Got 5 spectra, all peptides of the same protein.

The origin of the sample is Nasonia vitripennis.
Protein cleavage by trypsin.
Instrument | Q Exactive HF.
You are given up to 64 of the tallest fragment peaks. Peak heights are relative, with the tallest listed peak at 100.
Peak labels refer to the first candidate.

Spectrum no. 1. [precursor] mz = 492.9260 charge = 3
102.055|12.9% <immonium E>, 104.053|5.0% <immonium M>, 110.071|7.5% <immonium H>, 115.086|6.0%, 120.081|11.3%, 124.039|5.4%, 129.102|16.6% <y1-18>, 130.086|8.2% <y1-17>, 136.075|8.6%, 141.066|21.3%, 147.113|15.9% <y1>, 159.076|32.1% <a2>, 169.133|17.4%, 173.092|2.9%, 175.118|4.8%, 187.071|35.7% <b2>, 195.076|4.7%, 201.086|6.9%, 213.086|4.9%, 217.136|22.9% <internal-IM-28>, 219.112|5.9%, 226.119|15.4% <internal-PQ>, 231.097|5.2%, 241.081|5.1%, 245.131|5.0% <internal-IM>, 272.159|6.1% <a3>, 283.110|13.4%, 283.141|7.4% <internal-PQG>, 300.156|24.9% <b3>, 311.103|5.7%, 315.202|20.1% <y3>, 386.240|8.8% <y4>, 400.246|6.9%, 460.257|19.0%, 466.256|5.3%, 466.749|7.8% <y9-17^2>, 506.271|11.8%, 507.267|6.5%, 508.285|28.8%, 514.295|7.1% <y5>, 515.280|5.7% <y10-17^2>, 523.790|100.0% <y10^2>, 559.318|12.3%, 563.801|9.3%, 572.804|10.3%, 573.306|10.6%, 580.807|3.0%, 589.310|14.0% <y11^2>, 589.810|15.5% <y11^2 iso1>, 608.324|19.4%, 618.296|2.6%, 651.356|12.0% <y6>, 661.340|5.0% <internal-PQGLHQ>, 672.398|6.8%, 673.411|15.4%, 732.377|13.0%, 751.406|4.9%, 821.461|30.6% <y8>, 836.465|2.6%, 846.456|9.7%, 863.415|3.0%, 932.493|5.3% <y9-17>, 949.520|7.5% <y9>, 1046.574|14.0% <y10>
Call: GEIMPQGLHQAPAK
Probability: 0.99

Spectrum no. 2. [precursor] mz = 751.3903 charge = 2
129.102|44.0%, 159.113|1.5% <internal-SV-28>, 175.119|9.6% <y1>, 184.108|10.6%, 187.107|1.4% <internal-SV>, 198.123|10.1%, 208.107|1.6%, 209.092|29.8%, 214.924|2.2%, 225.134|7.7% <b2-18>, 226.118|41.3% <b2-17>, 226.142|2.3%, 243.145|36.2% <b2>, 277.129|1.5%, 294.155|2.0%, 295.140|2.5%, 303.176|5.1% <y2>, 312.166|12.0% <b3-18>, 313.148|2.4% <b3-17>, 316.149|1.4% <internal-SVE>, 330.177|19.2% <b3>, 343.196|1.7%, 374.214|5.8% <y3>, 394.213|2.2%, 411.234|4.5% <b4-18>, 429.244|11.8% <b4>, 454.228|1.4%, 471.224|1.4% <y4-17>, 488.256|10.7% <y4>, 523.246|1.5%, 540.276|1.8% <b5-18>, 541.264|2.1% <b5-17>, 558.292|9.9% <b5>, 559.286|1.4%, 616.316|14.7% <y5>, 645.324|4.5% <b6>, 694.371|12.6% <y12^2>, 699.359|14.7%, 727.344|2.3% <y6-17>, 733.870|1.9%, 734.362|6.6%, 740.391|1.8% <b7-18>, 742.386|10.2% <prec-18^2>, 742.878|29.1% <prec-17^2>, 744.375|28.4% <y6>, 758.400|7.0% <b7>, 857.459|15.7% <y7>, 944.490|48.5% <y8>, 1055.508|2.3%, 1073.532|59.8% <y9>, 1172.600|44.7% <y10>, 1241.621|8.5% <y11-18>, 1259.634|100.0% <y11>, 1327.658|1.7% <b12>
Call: NKSVESLQQNAQR
Probability: 0.99

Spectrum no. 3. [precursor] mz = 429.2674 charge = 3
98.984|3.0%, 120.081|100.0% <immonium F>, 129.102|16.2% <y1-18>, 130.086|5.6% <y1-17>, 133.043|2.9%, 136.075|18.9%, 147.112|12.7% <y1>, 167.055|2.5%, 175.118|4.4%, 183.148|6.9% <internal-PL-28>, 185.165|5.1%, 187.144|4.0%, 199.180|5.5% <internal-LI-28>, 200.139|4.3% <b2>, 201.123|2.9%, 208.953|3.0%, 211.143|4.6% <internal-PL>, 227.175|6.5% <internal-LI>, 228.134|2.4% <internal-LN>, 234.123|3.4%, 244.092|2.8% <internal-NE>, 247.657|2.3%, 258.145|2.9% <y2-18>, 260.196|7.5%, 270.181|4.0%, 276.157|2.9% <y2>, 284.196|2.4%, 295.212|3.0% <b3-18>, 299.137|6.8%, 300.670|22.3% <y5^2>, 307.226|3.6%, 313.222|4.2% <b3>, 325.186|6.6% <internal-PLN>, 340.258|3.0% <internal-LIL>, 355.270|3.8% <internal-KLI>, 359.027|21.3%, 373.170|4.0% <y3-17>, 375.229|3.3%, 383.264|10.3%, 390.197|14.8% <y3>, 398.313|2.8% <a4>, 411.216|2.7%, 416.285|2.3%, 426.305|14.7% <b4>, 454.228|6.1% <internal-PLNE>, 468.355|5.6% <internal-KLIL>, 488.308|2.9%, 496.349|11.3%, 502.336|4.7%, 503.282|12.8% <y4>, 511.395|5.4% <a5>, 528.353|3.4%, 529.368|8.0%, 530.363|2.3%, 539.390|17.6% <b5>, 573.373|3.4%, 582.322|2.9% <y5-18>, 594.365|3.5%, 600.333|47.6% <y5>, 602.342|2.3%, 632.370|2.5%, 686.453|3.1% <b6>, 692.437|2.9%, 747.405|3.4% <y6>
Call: AKLILFPLNEK
Probability: 0.99

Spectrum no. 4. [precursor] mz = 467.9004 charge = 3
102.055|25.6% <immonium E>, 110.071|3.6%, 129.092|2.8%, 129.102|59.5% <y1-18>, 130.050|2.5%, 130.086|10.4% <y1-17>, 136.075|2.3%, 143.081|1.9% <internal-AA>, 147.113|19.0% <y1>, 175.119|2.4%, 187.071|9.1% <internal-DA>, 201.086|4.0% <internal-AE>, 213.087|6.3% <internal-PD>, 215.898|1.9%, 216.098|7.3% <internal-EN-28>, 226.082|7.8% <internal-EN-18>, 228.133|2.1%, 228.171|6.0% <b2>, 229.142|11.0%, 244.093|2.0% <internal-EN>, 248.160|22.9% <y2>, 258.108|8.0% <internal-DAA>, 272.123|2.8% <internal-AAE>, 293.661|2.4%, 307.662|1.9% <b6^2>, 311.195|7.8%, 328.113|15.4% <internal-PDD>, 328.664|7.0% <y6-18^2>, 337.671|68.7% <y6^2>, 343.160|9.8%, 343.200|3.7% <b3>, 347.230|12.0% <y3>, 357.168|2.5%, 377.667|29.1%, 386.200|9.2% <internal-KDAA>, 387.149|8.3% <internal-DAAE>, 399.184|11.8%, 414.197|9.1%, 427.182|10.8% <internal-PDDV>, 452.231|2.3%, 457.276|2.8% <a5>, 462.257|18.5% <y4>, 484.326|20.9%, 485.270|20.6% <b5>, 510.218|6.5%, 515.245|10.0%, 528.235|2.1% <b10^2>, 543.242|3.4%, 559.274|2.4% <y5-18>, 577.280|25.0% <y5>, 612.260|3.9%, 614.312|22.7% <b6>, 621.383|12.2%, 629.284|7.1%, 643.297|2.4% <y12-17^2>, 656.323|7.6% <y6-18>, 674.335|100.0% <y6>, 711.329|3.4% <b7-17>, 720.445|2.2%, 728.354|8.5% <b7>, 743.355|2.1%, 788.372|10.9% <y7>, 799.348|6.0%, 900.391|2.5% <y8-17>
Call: VKDAAENPDDVTK
Probability: 0.99

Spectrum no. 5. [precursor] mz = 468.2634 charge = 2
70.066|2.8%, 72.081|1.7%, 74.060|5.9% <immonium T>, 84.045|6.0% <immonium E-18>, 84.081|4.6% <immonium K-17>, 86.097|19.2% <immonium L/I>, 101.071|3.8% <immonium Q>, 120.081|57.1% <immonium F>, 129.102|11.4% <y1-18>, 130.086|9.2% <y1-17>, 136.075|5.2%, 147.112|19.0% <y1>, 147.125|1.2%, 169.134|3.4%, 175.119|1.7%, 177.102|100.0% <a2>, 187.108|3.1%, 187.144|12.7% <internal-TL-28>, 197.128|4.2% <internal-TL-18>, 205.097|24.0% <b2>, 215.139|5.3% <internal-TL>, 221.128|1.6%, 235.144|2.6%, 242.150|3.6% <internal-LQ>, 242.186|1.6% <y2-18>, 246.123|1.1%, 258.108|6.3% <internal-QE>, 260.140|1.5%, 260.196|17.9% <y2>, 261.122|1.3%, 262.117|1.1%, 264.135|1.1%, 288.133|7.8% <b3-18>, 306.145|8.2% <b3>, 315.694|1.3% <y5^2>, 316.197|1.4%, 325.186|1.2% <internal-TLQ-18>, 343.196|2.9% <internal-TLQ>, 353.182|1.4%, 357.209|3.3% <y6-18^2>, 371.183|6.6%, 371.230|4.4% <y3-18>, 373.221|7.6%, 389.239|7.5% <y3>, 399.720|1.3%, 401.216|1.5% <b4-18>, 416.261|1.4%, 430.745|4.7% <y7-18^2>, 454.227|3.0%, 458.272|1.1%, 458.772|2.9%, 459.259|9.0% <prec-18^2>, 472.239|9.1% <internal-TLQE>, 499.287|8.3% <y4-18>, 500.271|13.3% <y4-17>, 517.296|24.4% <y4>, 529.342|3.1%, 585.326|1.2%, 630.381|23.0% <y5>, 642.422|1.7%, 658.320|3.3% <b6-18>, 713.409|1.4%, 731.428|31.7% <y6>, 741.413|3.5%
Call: GFTLQELK
Probability: 0.99

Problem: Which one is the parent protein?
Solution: 60S ribosomal protein L13 (100116342, K7IV97).

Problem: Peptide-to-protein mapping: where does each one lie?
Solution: GFTLQELK (73-80), NKSVESLQQNAQR (102-114), AKLILFPLNEK (120-130), GEIMPQGLHQAPAK (150-163), VKDAAENPDDVTK (199-211).

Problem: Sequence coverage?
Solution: Residues covered: 59; residues in the protein: 220; coverage: 27%.